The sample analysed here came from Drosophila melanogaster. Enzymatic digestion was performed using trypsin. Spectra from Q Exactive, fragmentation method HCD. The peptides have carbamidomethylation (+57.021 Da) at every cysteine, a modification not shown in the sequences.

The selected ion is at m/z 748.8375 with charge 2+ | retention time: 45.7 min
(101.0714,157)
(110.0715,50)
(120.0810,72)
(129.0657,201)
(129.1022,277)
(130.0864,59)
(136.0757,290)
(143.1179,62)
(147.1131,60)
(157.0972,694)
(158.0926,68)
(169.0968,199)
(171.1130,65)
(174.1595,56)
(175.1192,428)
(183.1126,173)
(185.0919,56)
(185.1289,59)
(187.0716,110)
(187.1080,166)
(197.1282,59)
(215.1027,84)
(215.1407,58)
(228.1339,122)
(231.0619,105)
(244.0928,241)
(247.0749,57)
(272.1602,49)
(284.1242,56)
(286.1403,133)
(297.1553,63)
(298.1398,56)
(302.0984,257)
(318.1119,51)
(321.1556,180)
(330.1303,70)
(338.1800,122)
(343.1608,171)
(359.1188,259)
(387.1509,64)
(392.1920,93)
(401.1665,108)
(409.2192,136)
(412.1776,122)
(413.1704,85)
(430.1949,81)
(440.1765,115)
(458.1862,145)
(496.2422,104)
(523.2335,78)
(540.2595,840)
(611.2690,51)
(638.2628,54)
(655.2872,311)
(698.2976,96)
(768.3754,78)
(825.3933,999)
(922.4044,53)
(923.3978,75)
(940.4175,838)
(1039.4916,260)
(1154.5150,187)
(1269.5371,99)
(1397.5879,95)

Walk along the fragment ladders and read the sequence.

Precursor (2+) at m/z 748.8375: neutral mass 1495.660 Da.

y fragments, read from the C-terminus, starting with one water and one proton (19.018):
y1 175.1192: +156.1014 = R
y2 338.1800: +163.0608 = Y
y3 409.2192: +71.0392 = A
y4 540.2595: +131.0403 = M
y5 655.2872: +115.0277 = D
y6 768.3754: +113.0882 = L/I
y7 825.3933: +57.0179 = G
y8 940.4175: +115.0242 = D
y9 1039.4916: +99.0741 = V
y10 1154.5150: +115.0234 = D
y11 1269.5371: +115.0221 = D
y 1397.5879: +128.0508 = a mass that would fit Q, or A + G
The last y ion falls 99.08 short of MH+, which corresponds to V

With a proton (1.007) as the starting point, the b ladder from the N-terminus reads:
b 157.0972: +156.0899 = a mass that would fit R, or G + V
b 228.1339: +71.0367 = A
b 343.1608: +115.0269 = D
b 458.1862: +115.0254 = D

Across the two ladders, b 157.0972 to the complement of y 1397.5879: 57.01 = G

The matching peptide is VGADDVDGIDMAYR; 1495.661 Da is its calculated mass. The masses do not tell L from I, so that choice is not read from the ladders.

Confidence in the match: high
Marked peaks:
101.0714 → int. GA-CO
129.0657 → int. GA
129.1022 → a2
136.0757 → Imm-Y
143.1179 → int. GI-CO
157.0972 → b2
158.0926 → y1-NH3
171.1130 → int. GI
175.1192 → y1
187.0716 → int. AD
187.1080 → int. DV-CO
215.1027 → int. DV
228.1339 → b3
231.0619 → int. DD
244.0928 → int. GAD
247.0749 → int. DM
286.1403 → int. DGI
302.0984 → int. ADD
318.1119 → int. DMA
321.1556 → y2-NH3
330.1303 → int. DDV
338.1800 → y2
343.1608 → b4
359.1188 → int. GADD
387.1509 → int. DVDG
392.1920 → y3-NH3
401.1665 → int. ADDV
409.2192 → y3
430.1949 → a5
440.1765 → b5-H2O
458.1862 → b5
523.2335 → y4-NH3
540.2595 → y4
638.2628 → y5-NH3
655.2872 → y5
768.3754 → y6
825.3933 → y7
922.4044 → y8-H2O
923.3978 → y8-NH3
940.4175 → y8
1039.4916 → y9
1154.5150 → y10
1269.5371 → y11
1397.5879 → y13